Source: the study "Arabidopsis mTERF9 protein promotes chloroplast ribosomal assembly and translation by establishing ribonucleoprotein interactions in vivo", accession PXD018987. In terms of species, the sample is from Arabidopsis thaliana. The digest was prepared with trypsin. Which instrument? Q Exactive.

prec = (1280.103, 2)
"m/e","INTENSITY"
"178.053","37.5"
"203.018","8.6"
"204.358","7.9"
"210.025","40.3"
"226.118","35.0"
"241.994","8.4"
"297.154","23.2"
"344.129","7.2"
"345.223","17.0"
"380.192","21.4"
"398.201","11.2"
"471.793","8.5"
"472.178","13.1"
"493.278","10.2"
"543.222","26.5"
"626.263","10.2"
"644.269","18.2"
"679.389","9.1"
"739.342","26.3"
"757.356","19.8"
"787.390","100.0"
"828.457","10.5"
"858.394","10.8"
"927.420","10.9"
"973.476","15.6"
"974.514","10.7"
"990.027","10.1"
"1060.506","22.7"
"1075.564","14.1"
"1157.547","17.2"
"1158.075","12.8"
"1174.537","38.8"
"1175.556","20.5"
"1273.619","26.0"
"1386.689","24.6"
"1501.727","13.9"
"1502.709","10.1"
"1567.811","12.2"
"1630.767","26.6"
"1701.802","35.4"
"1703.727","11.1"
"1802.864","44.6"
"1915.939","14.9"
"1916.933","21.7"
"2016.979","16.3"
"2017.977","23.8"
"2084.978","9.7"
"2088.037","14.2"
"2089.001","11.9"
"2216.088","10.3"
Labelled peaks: PQ internal 226.118 | PQA internal 297.154 | b3+ 344.129 | y3+ 345.223 | PQAT internal 398.201 | b4+ 472.178 | b5+ 543.222 | b6-H2O+ 626.263 | b6+ 644.269 | b7-H2O+ 739.342 | b7+ 757.356 | y7+ 787.390 | b8+ 858.394 | y8+ 973.476 | y9+ 1060.506 | y10+ 1174.537 | y11+ 1273.619 | y12+ 1386.689 | y13+ 1501.727 | y14+ 1630.767 | y15+ 1701.802 | y16+ 1802.864 | y17+ 1915.939 | y17+ isotope 1916.933 | y18+ 2016.979 | y18+ isotope 2017.977 | y19+ 2088.037 | y20+ 2216.088
Hits:
1. MDPQATLTAEDIVNSWPESELGR, probability 0.99
Modifications: none
Molecular formula: C109H171N29O40S
Calculated monoisotopic mass: 2558.1959 Da
Share of listed intensity explained: 68%
Bonds covered: 15 of 22
Measured neutral mass: 2558.191 Da
Order not fixed by the main ion series: M1-P3, P17-E20, L21-R23